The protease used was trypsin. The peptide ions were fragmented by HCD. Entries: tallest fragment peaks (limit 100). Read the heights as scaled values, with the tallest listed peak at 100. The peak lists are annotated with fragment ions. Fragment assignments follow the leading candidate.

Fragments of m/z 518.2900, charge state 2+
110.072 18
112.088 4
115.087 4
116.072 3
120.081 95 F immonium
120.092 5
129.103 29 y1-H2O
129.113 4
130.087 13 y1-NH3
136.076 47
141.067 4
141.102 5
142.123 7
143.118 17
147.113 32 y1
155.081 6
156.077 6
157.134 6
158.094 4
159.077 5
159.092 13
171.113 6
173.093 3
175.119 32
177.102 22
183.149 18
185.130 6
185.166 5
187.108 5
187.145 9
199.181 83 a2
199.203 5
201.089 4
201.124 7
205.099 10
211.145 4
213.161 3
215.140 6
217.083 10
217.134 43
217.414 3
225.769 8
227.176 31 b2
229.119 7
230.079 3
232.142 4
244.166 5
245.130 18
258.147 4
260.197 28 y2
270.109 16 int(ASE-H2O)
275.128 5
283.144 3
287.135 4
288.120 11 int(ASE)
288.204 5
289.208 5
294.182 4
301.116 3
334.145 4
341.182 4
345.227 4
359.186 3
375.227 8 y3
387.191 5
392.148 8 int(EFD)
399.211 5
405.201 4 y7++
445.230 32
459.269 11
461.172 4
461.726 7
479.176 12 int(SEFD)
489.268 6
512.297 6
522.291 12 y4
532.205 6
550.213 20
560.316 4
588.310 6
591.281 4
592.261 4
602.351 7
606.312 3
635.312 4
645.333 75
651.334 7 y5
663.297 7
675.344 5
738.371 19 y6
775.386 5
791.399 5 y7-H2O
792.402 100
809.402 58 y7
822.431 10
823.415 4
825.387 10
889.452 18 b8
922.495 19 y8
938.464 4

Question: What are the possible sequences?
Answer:
1. ILASEFDIK [confident]
Another precursor seems to contribute: FPFGENLGR, 2+, precursor 518.76. Ions: y1 175.119, y2 232.142, b2 245.130, y3 345.227, y4 459.269, y5 588.310, y6 645.333, y7 792.402